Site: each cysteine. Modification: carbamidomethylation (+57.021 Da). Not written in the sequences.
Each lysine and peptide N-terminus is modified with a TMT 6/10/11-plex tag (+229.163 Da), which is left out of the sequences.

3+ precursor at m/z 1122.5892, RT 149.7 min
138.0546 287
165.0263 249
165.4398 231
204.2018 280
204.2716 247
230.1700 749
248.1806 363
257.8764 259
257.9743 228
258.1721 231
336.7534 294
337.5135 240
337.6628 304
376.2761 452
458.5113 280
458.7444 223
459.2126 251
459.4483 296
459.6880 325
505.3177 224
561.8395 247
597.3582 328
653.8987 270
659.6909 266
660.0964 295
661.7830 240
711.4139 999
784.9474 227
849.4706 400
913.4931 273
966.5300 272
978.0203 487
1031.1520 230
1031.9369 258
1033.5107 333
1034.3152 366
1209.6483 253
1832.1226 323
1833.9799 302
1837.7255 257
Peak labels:
376.2761 → y1 +K
505.3177 → y2 +E
966.5300 → y7
1209.6483 → y10 +TAA
561.8395 → b5++
597.3582 → b6++ +A
653.8987 → b7++ +L
711.4139 → b8++ +D
784.9474 → b9++ +F
849.4706 → b10++ +E
913.4931 → b11++ +Q
978.0203 → b12++ +E
230.1700 → tag ion
Proposed peptide: KLCYVALDFEQEMATAASSSSLEK (very strong)
Modified residues: only the fixed ones
Precursor mass error: -1.3 ppm
Share of listed intensity explained: 41%
Bonds covered: 12 of 23
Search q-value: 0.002
Cleavage: one end was not made by the enzyme

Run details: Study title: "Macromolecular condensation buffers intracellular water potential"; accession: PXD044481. Taxonomy: Mus musculus. Sample details: material: primary lung fibroblasts; tmt channels: control, hypoosmotic, hyperosmotic, low temperature, high temperature (duplicates) mixed in one run. Digestion enzyme: trypsin. Spectra were recorded on Q Exactive using HCD fragmentation.